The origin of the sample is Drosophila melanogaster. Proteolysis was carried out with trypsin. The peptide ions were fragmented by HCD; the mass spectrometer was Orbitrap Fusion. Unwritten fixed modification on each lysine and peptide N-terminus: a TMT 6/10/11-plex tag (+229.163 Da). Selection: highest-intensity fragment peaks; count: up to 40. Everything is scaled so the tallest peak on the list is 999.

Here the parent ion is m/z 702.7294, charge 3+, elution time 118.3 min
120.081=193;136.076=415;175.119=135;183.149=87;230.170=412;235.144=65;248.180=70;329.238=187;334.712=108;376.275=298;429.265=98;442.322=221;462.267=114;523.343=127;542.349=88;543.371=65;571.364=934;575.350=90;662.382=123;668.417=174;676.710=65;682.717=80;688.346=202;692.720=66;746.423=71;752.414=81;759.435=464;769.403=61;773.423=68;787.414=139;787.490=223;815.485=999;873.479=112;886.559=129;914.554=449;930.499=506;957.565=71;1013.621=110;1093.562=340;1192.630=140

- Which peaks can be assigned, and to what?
  175.119: y1 +R | 462.267: y4 +SSI | 575.350: y5 +L | 662.382: y6 +S | 759.435: y7 +P | 873.479: y8 +N | 930.499: y9 +G | 1093.562: y10 +Y | 1192.630: y11 +V | 329.238: b1 +V | 442.322: b2 +I | 571.364: b3 +E | 668.417: b4 +P | 815.485: b5 +F | 914.554: b6 +V | 1013.621: b7 +V | 543.371: a3 | 787.490: a5 | 886.559: a6 | 120.081: Imm-F | 136.076: Imm-Y | 230.170: intact tag

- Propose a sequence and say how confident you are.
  {"VIEPFVVYGNPSLSSIR": "99%"}

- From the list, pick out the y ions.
  y1, y4, y5, y6, y7, y8, y9, y10 and y11.

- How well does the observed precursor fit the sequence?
  The calculated m/z equals 702.7314; accordingly, the error equals -2.9 ppm.